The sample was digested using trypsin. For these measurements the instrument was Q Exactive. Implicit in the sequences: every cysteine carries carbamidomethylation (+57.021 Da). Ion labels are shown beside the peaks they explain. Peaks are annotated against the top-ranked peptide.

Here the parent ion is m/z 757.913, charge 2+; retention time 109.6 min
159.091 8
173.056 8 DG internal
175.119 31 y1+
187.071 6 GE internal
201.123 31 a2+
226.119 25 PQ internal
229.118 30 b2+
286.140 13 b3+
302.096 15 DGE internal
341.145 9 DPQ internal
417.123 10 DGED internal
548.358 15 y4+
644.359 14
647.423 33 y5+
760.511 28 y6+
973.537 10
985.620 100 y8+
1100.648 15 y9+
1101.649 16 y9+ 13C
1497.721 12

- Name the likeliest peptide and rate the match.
    LDGEDPQIVFLLR	0.99

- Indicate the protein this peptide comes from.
  Uncharacterized protein (THAPSDRAFT_21710, B8BXJ7, Thalassiosira pseudonana), residues 63 to 75.

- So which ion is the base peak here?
  Identity of m/z 985.620: y8+ - the last 8 residues (PQIVFLLR), charge 1+.

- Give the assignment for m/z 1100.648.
  The ion y9+ gives the peak at m/z 1100.648; it corresponds to the last 9 residues (DPQIVFLLR), charge 1+.